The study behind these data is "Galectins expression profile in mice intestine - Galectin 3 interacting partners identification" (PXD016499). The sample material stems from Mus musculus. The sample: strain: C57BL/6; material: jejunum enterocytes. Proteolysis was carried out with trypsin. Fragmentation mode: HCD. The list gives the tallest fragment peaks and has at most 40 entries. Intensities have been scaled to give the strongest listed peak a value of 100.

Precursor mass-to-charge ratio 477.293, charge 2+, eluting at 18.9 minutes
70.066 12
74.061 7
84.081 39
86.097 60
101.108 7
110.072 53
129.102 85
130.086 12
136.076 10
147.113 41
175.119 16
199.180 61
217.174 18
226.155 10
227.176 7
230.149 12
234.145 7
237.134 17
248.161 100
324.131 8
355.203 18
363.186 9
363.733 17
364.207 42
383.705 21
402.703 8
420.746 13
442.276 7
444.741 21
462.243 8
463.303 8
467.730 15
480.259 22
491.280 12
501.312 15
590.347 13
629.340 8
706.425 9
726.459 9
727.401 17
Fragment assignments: T immonium at 74.061, K-NH3 immonium at 84.081, L/I immonium at 86.097, K immonium at 101.108, H immonium at 110.072, y1-H2O at 129.102, y1-NH3 at 130.086, y1 at 147.113, a2 at 199.180, b2 at 227.176, y2-H2O at 230.149, internal HV at 237.134, y2 at 248.161, y6-H2O 2+ at 355.203, y3 at 363.186, y6 2+ at 364.207, y7 2+ at 420.746, b4 at 463.303, y4 at 491.280, y5 at 590.347, b6 at 706.425, y6 at 727.401
Sequences that fit:
- LIHVKDTK: 0.99
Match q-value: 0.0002
Measured neutral mass: 952.571 Da
Residues whose order the peaks leave open: none